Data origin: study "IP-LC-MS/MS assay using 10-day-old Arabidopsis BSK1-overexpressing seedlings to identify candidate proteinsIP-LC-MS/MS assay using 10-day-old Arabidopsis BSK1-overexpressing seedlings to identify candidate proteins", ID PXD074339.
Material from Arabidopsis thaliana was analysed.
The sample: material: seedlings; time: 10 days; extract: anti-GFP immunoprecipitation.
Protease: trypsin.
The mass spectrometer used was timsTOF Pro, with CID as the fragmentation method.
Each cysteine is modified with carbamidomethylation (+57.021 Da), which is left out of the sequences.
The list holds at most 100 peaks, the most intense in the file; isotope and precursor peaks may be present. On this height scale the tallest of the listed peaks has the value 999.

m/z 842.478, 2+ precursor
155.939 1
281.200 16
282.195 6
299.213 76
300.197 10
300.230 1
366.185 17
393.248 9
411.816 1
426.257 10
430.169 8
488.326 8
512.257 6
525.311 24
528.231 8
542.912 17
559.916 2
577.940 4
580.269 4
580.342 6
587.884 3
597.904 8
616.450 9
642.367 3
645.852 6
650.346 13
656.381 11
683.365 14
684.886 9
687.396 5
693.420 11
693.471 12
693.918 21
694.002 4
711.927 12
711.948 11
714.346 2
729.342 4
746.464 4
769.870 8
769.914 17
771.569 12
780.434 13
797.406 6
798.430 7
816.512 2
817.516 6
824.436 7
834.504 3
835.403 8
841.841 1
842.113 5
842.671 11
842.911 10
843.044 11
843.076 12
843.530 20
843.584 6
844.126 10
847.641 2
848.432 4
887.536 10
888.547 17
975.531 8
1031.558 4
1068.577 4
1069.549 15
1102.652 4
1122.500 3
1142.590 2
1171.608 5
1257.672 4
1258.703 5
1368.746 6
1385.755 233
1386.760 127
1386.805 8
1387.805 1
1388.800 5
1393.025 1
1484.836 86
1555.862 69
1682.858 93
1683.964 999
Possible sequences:
1. KAVPEGSQAAESLLRK (good, 90%)
Mods: none
Formula: C72H126N22O24
Matched intensity: 73%
Bonds covered: 7 of 15
Protein: Acetyl-coenzyme A carboxylase carboxyl transferase subunit beta, chloroplastic (accD, P56765)
Organism: Arabidopsis thaliana
Neutral mass: 1682.941 Da
Residues the ladder does not order: P4-E5, S7-Q8, A10-K16
Fragment assignments: 281.20 b3-H2O | 299.21 b3 | 525.31 b5 | 580.34 y11 2+ | 769.91 y15-NH3 2+ | 816.51 y7 | 887.54 y8 | 1102.65 y10 | 1368.75 y13-NH3 | 1385.76 y13 | 1386.76 y13 iso1 | 1484.84 y14 | 1555.86 y15 | 1683.96 precursor